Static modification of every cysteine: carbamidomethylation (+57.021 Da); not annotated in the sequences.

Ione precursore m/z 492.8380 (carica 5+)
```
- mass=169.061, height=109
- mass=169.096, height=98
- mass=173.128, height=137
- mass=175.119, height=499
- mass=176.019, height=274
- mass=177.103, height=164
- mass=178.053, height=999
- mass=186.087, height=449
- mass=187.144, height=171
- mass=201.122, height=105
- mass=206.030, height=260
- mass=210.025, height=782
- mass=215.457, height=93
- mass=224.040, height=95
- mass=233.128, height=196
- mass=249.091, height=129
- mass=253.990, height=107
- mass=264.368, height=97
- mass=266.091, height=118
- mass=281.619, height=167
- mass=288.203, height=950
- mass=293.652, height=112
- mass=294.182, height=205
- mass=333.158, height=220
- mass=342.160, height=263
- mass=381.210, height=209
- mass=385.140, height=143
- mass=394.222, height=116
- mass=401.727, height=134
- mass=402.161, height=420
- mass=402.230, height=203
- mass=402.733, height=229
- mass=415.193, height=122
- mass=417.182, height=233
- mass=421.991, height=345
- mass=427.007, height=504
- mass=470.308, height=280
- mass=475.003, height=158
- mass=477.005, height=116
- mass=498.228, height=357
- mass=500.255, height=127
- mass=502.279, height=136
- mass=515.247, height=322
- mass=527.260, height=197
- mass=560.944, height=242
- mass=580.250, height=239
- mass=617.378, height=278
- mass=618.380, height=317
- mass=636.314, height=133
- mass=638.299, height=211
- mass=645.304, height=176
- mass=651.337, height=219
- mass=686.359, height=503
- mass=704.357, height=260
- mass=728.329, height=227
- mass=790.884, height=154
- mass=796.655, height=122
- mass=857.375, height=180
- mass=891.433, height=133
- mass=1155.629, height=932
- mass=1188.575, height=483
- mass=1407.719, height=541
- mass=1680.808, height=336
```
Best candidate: YPATM[Oxidation]VTTGDHDDRVVPAHSFK - 90%
PTMs: oxidation on M5
Elemental formula: C107H162N30O35S
Calculated mass: 2459.1540 Da
Precursor error: -0.1 ppm
Matched intensity: 27%
Observed mass: 2459.154 Da
Order not fixed by the main ion series: Y1-M5, G9-D10, H11-D12, D13-V16, P17-H19, F21-K22
Labelled peaks: 1155.629 [y10], 1407.719 [y12], 686.359 [y6], 1680.808 [y15], 704.357 [y12++], 560.944 [y15+++], 580.250 [b5], 417.182 [internal-PATM[Oxidation]], 381.210 [y3], 294.182 [y2], 527.260 [y14+++], 233.128 [a2], 891.433 [y16++], 500.255 [y4-H2O], 415.193 [b4-H2O]

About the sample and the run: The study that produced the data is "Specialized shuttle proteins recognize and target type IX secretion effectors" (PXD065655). Organism of origin: Flavobacterium johnsoniae. Experimental condition: strain: CJ1827 (streptomycin-resistant derivative of ATCC 17061); material: cell lysate; medium: Casitone Yeast Extract (CYE); extract: anti-GFP co-immunoprecipitation after DSSO cross-linking. Digested with trypsin. Spectrometer: Q Exactive Plus. Note that fragments of known charge are reported as if singly charged.